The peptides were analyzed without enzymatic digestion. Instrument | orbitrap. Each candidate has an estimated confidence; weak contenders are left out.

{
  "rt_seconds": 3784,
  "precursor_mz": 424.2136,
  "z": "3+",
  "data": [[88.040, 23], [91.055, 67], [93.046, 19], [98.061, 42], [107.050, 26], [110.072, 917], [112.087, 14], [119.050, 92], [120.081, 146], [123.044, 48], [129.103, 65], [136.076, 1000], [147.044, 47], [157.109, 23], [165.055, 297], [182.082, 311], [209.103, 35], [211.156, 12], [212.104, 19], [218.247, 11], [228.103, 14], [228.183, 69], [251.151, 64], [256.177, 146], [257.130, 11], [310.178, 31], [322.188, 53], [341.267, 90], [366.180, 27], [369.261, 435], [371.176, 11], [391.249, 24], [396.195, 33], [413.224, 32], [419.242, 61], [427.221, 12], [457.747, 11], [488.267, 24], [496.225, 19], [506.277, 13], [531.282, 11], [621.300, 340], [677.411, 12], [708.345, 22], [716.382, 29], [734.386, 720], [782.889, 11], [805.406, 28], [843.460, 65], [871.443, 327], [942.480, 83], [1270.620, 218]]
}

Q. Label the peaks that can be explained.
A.
- Imm-D, 88.04
- Imm-H, 110.07
- Imm-R-NH3, 112.09
- Imm-F, 120.08
- Imm-Y, 136.08
- y1, 182.08
- HA internal, 209.10
- a2, 228.18
- LH internal, 251.15
- b2, 256.18
- LHA internal, 322.19
- DLH internal, 366.18
- a3, 391.25
- b3, 419.24
- b7-H2O 2+, 427.22
- b4-H2O, 488.27
- b4, 506.28
- b5, 621.30
- b6, 734.39
- b7, 871.44
- b8, 942.48
- p, 1270.62

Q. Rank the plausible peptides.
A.
1. RVYSDLHAFY [very strong]